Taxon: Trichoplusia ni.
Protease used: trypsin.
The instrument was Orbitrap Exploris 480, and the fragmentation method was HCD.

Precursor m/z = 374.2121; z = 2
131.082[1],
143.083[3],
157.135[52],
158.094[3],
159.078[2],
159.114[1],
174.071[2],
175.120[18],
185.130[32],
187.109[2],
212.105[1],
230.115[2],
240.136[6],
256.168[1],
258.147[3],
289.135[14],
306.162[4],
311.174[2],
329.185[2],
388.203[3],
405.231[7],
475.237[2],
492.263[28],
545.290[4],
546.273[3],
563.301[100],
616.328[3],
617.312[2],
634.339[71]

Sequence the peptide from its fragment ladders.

Since the precursor at m/z 374.2121 has charge 2+, its neutral mass is 746.410 Da.

y series, read from the C-terminus, beginning at water plus a proton (19.018):
y1 175.120: +156.102 = R
y2 306.162: +131.042 = M
y3 405.231: +99.069 = V
y4 492.263: +87.032 = S
y5 563.301: +71.038 = A
y6 634.339: +71.038 = A
From: last y ion; to: whole peptide (MH+); difference: 113.08 = L/I

b-ion series, N-terminus onward, starting at 1.007 (a proton):
b2 185.130: +184.123 = a gap that fits A + L/I (order open)
b3 256.168: +71.038 = A

The peptide matched here is LAASVMR; its mass is calculated as 746.411 Da. The masses do not tell L from I, so that choice is not read from the ladders.

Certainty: secure, 99%
Fragment assignments: 131.082 int AS-CO, 143.083 int AA, 157.135 a(2), 158.094 y(1)-NH3, 159.078 int AS, 159.114 int SV-CO, 175.120 y(1), 185.130 b(2), 187.109 int SV, 212.105 int AAS-H2O, 230.115 int AAS, 240.136 int ASV-H2O, 256.168 b(3), 258.147 int ASV, 289.135 y(2)-NH3, 306.162 y(2), 329.185 int AASV, 388.203 y(3)-NH3, 405.231 y(3), 475.237 y(4)-NH3, 492.263 y(4), 545.290 y(5)-H2O, 546.273 y(5)-NH3, 563.301 y(5), 616.328 y(6)-H2O, 617.312 y(6)-NH3, 634.339 y(6)